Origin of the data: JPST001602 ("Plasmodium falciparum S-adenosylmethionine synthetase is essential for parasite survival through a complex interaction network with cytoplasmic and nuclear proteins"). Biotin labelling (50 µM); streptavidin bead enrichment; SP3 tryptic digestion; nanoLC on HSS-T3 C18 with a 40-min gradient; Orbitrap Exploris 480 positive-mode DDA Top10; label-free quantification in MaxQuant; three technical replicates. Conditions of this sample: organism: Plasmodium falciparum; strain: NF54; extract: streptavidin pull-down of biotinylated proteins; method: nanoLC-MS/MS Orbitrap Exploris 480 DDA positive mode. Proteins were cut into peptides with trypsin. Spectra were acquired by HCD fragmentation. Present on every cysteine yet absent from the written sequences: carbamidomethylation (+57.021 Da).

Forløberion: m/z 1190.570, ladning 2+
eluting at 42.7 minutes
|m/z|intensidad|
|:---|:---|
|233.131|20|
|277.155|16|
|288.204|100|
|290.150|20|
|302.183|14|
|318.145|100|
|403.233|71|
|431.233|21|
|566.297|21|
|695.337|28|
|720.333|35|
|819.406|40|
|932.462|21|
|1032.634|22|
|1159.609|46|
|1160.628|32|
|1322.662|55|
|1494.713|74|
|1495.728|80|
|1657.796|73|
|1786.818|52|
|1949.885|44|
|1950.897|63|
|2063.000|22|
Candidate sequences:
1. GPYIYEYGDYGGLIVMADDLR (confidence 0.99)
Molecular formula: C109H158N24O34S | Monoisotopic mass: 2379.1093 Da | Explained intensity: 85% | Bonds covered: 11 of 20 | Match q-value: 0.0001 | Neutral mass: 2379.125 Da
Peaks accounted for: 288.204 (y2), 403.233 (y3), 720.333 (y6), 819.406 (y7), 1159.609 (y11), 1322.662 (y12), 1494.713 (y14), 1657.796 (y15), 1786.818 (y16), 1949.885 (y17), 2063.000 (y18), 318.145 (b3), 431.233 (b4), 290.150 (a3), 277.155 (int(YI)), 1495.728 (y14 iso1), 1950.897 (y17 iso1)